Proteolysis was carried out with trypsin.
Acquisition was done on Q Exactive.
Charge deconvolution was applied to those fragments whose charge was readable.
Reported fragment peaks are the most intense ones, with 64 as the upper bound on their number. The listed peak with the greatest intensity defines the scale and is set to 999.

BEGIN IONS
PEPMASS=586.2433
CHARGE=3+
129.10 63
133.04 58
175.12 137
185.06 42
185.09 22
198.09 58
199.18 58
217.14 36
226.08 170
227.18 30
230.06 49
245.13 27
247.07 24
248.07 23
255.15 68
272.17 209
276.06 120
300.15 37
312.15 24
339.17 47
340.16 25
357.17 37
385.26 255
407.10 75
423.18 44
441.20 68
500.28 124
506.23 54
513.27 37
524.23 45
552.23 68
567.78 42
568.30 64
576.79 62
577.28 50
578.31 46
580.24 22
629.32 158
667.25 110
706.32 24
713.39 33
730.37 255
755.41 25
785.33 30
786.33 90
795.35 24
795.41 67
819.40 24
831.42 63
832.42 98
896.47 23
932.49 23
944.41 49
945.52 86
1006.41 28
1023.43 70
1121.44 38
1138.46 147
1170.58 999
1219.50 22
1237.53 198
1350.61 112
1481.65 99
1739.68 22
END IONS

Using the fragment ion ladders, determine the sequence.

Precursor: m/z 586.2433; charge: 3+; neutral mass: 1755.708 Da.

Here is the y series, read from the C-terminus and starting from water plus a proton (19.018):
y1 175.12: +156.10 = R
y? 552.23: +377.11 = residues not identified by this step
y? 667.25: +115.02 = D
y? 795.35: +128.10 = K
y? 1023.43: +228.08 = tentatively M + P, or N + N, order unknown
y? 1138.46: +115.03 = D
y? 1237.53: +99.07 = V
y? 1350.61: +113.08 = L/I
y? 1481.65: +131.04 = M
What is left from the last y ion to MH+: 275.07 = tentatively C(+57.02) + D, order unknown

For the b series, read from the N-terminus and start from a proton (1.007):
b2 276.06: +275.05 = tentatively C(+57.02) + D, order unknown
b3 407.10: +131.04 = M

Result: [gap 275.05]MLVD[gap 228.08]KD[gap 377.11]R, incomplete where a mass is shown. Any L could be I.

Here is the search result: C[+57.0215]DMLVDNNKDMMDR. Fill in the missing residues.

The gap of 275.05 is C[+57.0215]D, calculated 275.058.
The gap of 228.08 is NN, calculated 228.086.
The gap of 377.11 is MMD, calculated 377.108.
Total: 1755.705 Da calculated, 1755.708 Da from the precursor.

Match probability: 0.99
Peak assignments:
133.04 → a1
175.12 → y1
248.07 → a2
276.06 → b2
407.10 → b3
552.23 → y4
580.24 → p-H2O+++
667.25 → y5
795.35 → y6
1006.41 → y8-NH3
1023.43 → y8
1121.44 → y9-NH3
1138.46 → y9
1237.53 → y10
1350.61 → y11
1481.65 → y12